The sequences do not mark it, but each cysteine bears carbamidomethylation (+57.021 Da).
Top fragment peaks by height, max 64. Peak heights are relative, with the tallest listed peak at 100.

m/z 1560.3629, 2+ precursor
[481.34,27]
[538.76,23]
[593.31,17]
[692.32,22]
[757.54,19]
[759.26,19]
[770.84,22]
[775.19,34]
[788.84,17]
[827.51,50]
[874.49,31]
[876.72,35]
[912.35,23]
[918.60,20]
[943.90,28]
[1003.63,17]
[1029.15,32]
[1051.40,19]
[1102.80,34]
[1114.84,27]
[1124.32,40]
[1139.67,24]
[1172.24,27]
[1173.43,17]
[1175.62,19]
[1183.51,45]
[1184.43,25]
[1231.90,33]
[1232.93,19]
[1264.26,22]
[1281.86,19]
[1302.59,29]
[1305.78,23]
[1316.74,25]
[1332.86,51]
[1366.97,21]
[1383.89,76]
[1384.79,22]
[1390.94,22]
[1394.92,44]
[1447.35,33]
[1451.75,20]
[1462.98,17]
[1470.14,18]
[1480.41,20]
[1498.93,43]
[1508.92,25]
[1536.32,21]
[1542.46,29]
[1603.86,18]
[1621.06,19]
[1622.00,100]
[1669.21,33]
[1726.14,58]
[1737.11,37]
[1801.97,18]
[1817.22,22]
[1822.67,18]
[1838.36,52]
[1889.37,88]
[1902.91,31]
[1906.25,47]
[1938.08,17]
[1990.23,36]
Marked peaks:
| m/z | ion |
|---|---|
| 918.60 | b8 |
| 1102.80 | b10 |
| 1231.90 | b11 |
| 1232.93 | b11+i |
| 1366.97 | a12 |
| 1383.89 | y13 |
| 1384.79 | y13+i |
| 1394.92 | b12 |
| 1447.35 | y27^2 |
| 1498.93 | y14 |
| 1622.00 | b15 |
| 1669.21 | y16 |
| 1726.14 | y17 |
| 1737.11 | b16 |
Call: IIK[Label:13C(6)15N(2)]ENIQAALEYGAVDTVIDAIDTIVTSK[Label:13C(6)15N(2)]
Posterior probability: 0.90
Elemental formula: C126[13C]12H231N29[15N]4O47
Monoisotopic mass: 3118.6984 Da
Matched intensity: 30%
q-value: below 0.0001
Taxon: Staphylococcus aureus
Residues the ladder does not order: K3-A8, A9-L10, A14-V15, T17-K29

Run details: Sample source (organism): Staphylococcus aureus subsp. aureus str. Newman. Digestion was done with trypsin. Acquired with CID fragmentation. Fragments were measured at unit resolution, so match them within 0.5 m/z.